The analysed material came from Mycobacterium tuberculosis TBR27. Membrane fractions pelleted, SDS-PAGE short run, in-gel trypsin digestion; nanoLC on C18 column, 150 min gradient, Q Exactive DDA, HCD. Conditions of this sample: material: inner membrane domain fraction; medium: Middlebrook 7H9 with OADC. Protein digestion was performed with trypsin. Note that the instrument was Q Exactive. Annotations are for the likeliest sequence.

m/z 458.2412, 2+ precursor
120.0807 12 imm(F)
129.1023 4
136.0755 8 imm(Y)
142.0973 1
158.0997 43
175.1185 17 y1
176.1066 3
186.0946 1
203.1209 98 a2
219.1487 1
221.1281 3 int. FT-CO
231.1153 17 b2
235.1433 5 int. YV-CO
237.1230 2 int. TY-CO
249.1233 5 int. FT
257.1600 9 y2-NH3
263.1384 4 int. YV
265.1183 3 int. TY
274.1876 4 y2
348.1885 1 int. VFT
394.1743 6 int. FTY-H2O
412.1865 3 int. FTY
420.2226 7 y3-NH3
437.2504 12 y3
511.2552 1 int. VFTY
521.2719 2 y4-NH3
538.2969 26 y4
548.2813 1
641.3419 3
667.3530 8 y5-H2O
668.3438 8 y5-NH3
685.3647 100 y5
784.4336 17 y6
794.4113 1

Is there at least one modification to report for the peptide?
No modification to report.

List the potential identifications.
{"MVFTYVR": 0.99}

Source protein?
S-adenosyl-L-methionine-dependent methyltransferase (A4S10_02876, A0A045HDJ9), residues 203 to 209; number of other genes with the same peptide: 4.